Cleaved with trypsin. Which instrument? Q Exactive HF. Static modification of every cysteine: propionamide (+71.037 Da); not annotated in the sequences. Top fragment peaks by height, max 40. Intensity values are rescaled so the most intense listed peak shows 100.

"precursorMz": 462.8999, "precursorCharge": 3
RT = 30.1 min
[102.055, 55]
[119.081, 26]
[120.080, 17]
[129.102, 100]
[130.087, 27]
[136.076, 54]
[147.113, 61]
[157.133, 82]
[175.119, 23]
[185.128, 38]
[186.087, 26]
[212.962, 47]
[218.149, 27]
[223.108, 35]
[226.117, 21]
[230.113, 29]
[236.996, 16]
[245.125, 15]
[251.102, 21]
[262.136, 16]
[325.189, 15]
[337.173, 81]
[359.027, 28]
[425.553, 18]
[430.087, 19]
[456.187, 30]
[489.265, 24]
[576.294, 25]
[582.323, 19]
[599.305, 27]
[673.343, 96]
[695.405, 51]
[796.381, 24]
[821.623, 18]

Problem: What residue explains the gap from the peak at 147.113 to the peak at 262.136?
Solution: Taking the difference yields 115.023, in agreement with aspartate (D), residue mass 115.027.

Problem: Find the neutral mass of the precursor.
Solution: 1385.678 Da, from (m/z − 1.00728) × 3.

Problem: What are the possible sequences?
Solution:
1. ALGQSQEPSLNDK	0.99

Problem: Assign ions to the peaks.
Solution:
* 102.055 = Imm-E
* 129.102 = y1-18
* 130.087 = y1-17
* 147.113 = y1
* 157.133 = a2
* 185.128 = b2
* 262.136 = y2
* 337.173 = y6^2+
* 489.265 = y4
* 576.294 = y5
* 673.343 = y6

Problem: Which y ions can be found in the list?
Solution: y1, y2, y4, y5 and y6.

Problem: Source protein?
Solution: Na(+)/H(+) exchange regulatory cofactor NHE-RF3 (PDZK1, Q3T0X8), residues 104 to 116.

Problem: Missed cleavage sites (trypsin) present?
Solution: None present.

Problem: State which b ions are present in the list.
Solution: b2.